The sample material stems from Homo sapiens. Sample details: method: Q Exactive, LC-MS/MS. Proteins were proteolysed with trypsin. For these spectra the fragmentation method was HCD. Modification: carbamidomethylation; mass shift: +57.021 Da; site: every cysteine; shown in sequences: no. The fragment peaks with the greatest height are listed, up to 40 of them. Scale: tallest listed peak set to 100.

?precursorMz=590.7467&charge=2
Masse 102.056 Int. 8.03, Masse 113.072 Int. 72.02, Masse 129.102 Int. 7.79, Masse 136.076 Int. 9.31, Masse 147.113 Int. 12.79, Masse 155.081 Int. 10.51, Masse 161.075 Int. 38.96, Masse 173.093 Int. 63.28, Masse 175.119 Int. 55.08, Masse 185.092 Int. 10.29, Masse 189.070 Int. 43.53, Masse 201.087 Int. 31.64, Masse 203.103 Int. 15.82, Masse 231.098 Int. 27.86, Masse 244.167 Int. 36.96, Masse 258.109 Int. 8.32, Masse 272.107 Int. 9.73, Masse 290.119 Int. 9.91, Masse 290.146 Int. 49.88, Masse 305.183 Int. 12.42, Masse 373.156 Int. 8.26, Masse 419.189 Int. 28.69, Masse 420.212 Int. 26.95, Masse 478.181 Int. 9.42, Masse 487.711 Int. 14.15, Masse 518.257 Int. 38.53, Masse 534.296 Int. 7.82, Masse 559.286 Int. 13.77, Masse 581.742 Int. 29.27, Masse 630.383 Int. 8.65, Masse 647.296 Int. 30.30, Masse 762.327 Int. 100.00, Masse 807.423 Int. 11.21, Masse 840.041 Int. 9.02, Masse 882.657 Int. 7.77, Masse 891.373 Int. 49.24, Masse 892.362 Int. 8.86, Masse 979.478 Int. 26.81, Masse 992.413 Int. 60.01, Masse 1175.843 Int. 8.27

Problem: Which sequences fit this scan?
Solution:
1. GMTEN[+0.9840]EVEDR | 99%

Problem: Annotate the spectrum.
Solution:
immonium E: 102.056
a2: 161.075
y1: 175.119
b2: 189.070
int(TE-CO): 203.103
int(TE): 231.098
b3-H2O: 272.107
b3: 290.119
y2: 290.146
y6-NH3++: 373.156
y3: 419.189
y8-H2O++: 487.711
y4: 518.257
prec-H2O++: 581.742
y5: 647.296
y6: 762.327
y7: 891.373
y8: 992.413